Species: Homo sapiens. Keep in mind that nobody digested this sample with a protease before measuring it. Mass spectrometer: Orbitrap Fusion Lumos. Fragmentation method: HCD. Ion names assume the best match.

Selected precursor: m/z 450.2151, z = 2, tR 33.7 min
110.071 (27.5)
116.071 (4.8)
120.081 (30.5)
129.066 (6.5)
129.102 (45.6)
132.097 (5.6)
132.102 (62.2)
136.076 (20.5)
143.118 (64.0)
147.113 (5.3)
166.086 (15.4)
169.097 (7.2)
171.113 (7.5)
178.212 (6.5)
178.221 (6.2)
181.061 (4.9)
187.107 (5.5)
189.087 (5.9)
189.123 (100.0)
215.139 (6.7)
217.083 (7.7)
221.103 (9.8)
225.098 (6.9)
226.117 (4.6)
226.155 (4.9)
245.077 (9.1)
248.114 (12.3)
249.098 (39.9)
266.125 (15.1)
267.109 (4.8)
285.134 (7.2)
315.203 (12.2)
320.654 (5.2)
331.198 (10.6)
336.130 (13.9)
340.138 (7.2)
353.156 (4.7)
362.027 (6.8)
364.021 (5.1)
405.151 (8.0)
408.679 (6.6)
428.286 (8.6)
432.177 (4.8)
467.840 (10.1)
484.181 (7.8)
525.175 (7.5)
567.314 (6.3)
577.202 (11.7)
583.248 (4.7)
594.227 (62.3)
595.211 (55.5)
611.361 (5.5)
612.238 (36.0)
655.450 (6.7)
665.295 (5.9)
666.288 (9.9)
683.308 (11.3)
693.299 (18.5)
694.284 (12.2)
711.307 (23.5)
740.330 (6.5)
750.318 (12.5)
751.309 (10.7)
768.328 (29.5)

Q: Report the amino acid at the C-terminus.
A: Residue: leucine or isoleucine (L/I).

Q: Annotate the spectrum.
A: y2+ 189.123; b6-H2O+ 594.227; y1+ 132.102; b6-NH3+ 595.211; b2-NH3+ 249.098; b6+ 612.238; b8+ 768.328; imm H 110.071; b7+ 711.307; b7-H2O+ 693.299; b2+ 266.125; b3-NH3+ 336.130; b8-H2O+ 750.318; b2-H2O+ 248.114; b7-NH3+ 694.284; a7+ 683.308; y2-H2O+ 171.113; internal HS 225.098; a8+ 740.330; b3+ 353.156

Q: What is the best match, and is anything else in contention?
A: QHSSGDVGL (confidence 0.99)